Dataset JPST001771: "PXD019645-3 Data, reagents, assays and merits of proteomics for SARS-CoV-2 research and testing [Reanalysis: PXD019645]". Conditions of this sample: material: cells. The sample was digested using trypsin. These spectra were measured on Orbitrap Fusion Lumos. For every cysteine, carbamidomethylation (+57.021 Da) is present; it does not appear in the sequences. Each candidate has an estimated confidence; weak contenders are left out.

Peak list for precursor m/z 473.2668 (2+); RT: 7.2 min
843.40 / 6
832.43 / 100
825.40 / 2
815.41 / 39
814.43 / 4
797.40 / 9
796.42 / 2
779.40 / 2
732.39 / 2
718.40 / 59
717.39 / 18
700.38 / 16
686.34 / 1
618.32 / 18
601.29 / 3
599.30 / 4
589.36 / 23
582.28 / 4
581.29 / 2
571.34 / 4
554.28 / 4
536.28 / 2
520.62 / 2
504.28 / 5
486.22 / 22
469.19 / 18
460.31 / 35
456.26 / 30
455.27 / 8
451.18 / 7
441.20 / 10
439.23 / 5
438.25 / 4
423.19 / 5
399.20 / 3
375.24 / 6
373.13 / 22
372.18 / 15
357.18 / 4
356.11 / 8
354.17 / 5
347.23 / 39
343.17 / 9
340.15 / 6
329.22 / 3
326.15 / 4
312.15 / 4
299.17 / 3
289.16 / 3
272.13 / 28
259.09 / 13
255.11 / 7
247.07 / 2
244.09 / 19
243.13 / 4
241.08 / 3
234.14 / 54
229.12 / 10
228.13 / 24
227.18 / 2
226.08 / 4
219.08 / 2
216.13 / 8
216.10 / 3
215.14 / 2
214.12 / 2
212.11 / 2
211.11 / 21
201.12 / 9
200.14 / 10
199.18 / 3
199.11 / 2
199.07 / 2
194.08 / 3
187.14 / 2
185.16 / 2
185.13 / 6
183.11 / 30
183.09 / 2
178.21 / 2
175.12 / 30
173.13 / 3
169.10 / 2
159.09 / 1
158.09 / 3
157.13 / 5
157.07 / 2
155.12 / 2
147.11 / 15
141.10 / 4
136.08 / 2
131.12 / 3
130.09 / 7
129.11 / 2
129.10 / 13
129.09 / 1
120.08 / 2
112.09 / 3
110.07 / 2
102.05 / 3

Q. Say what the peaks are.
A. immonium E at 102.05, y(1)-H2O at 129.10, y(1)-NH3 at 130.09, y(1) at 147.11, LS-CO internal at 173.13, LS-H2O internal at 183.11, LL-CO internal at 199.18, a(2) at 200.14, LS internal at 201.12, b(2)-NH3 at 211.11, EL-CO internal at 215.14, NE-CO internal at 216.10, y(2)-H2O at 216.13, NE-H2O internal at 226.08, LL internal at 227.18, b(2) at 228.13, y(2) at 234.14, EE-H2O internal at 241.08, EL internal at 243.13, NE internal at 244.09, EE internal at 259.09, y(3)-H2O at 329.22, b(3)-NH3 at 340.15, y(3) at 347.23, EEL-H2O internal at 354.17, b(3) at 357.18, EEL internal at 372.18, NEE internal at 373.13, y(4) at 460.31, b(4)-NH3 at 469.19, b(4) at 486.22, b(5)-H2O at 581.29, b(5)-NH3 at 582.28, y(5) at 589.36, b(5) at 599.30, y(6)-H2O at 700.38, y(6) at 718.40, y(7)-H2O at 814.43, y(7)-NH3 at 815.41, y(7) at 832.43

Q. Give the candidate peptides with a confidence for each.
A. LNEELLSK [secure]

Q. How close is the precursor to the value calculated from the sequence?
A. Computed m/z 473.2662, giving +1.3 ppm error.

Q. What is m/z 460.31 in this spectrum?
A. It is y(4) at m/z 460.31: the last 4 residues (LLSK), charge 1+.

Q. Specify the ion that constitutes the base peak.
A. m/z 832.43 = y(7); the last 7 residues (NEELLSK), charge 1+.